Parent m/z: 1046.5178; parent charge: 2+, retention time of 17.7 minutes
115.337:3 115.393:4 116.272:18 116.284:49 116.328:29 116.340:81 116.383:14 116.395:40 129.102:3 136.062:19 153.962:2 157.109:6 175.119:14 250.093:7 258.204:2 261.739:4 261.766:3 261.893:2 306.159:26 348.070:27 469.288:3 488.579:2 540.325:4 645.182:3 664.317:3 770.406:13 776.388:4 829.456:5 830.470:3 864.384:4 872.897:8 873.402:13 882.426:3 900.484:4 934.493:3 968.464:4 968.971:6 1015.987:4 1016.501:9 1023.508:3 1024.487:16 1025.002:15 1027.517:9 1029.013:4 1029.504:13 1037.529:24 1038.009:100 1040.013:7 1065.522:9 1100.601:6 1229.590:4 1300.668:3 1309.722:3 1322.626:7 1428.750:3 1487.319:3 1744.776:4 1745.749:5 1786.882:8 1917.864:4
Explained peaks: y1 +R at 175.119; y2 +M at 306.159; y5 +TQE at 664.317; y8 +AAK at 934.493; y9 +M at 1065.522; y11 +QE at 1322.626; y18++ at 968.464; b5 at 469.288; b6 +A at 540.325; b8 +TE at 770.406; b10 +QE at 1027.517; b12 +MA at 1229.590; b14 +AK at 1428.750; b17 +TQE at 1786.882; y1-H2O at 157.109; precursor-H2O++ at 1037.529; precursor-NH3++ at 1038.009; y18++ isotope at 968.971
Likeliest peptide: RAAAVATEQEMAAKTQEMR
Estimated confidence: near certain
Modifications: none | Formula: C84H146N28O30S2 | Calculated monoisotopic mass: 2091.0201 Da | Mass error: +0.4 ppm | Matched intensity: 35% | Cleavages seen: 10 of 18 | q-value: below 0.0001 | Taxon: Akkermansia muciniphila | Residues whose order the peaks leave open: A2-V5, T7-E8, Q9-E10, A13-K14, T15-E17

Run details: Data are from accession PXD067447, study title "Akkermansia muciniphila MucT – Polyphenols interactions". In terms of species, the sample is from Akkermansia muciniphila ATCC BAA-835. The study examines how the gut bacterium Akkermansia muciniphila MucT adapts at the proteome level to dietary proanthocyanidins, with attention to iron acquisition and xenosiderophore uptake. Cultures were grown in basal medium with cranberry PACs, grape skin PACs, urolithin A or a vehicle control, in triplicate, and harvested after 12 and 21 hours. Experimental condition: strain: MucT (ATCC BAA-835); material: cells; medium: basal medium; treatment: vehicle control; time: 21 h. The digesting enzyme was trypsin. MS2 spectra: HCD, acquired on Orbitrap Exploris 480.